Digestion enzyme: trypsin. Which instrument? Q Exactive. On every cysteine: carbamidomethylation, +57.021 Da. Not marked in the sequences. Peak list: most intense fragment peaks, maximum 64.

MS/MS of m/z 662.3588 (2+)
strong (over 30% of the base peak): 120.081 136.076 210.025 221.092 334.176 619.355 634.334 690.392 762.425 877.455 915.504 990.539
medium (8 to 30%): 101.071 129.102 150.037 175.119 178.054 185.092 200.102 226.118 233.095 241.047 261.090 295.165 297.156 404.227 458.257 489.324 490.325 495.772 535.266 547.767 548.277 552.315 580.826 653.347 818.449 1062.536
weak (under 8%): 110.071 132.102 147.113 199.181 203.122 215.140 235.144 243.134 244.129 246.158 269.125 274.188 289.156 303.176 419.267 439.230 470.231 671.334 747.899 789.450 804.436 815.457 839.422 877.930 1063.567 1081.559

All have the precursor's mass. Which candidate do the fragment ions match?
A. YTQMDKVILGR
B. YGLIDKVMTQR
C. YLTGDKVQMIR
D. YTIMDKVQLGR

Candidate B. Count the b and y ions that match: 2 for A, 15 for B, 2 for C and 3 for D.

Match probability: 99%
Annotated peaks: 101.071: Imm-Q, 136.076: Imm-Y, 175.119: y1, 221.092: b2, 233.095: int. MT, 244.129: int. DK, 303.176: y2, 334.176: b3, 404.227: y3, 439.230: y7²⁺, 495.772: y8²⁺, 535.266: y4, 552.315: y9²⁺, 580.826: y10²⁺, 634.334: y5, 653.347: parent-H2O²⁺, 762.425: y6, 789.450: b7, 877.455: y7, 990.539: y8